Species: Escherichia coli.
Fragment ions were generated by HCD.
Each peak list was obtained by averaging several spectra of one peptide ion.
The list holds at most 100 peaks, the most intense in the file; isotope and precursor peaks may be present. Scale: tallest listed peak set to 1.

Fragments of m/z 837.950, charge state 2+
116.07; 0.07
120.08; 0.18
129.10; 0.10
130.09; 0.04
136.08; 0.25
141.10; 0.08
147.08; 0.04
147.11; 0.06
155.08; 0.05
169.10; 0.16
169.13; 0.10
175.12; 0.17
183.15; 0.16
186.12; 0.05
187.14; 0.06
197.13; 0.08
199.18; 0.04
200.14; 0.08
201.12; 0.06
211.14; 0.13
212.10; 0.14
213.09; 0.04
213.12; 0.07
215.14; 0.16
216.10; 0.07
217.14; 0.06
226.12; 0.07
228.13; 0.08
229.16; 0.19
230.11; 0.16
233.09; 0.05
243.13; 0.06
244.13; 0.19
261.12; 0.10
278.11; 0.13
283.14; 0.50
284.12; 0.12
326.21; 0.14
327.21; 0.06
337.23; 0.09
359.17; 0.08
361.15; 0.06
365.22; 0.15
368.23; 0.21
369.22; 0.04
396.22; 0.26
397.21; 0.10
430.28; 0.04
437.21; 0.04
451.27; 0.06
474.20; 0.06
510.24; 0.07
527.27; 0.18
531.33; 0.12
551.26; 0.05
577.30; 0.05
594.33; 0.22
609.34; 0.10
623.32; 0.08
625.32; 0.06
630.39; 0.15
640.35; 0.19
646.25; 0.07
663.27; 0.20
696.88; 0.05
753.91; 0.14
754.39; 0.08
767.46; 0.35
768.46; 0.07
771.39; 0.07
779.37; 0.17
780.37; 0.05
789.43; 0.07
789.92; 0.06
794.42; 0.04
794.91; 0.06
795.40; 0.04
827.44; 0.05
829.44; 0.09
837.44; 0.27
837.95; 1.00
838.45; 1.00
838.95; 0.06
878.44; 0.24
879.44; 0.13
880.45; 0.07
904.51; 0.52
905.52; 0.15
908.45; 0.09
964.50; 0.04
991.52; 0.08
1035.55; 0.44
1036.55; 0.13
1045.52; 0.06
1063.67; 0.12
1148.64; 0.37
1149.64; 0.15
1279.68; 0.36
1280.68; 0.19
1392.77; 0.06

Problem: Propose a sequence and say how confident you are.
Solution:
  PANIMLMHHVTAALR (99%)

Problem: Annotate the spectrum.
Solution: 838.45 precursor++ isotope, 837.95 precursor++, 904.51 y8, 283.14 b3, 1035.55 y9, 1148.64 y10, 1279.68 y11, 767.46 y7, 396.22 b4, 368.23 a4, 1280.68 y11 isotope, 640.35 b6, 244.13 int TAA, 527.27 b5, 175.12 y1, 169.10 b2, 905.52 y8 isotope, 630.39 y6, 1149.64 y10 isotope, 753.91 y13++, 1036.55 y9 isotope, 531.33 y5, 829.44 precursor-NH3++, 908.45 b8, 141.10 a2, 200.14 int NI-CO, 359.17 int NIM, 623.32 b11++, 228.13 int NI, 768.46 y7 isotope, 510.24 b5-NH3, 771.39 b7, 789.43 y14++, 226.12 int TAA-H2O, 880.45 a8, 201.12 int VT, 789.92 y14++ isotope, 838.95 precursor++ 2nd isotope, 1392.77 y12, 696.88 y12++, 430.28 y4

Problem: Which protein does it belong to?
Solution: Protein translocase subunit SecA (secA, P10408), residues 301 to 315.

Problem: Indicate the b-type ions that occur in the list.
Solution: b2, b3, b4, b5, b6, b7, b8 and b11.

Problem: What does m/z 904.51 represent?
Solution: The annotation at m/z 904.51 is y8, which stands for the last 8 residues (HHVTAALR), charge 1+.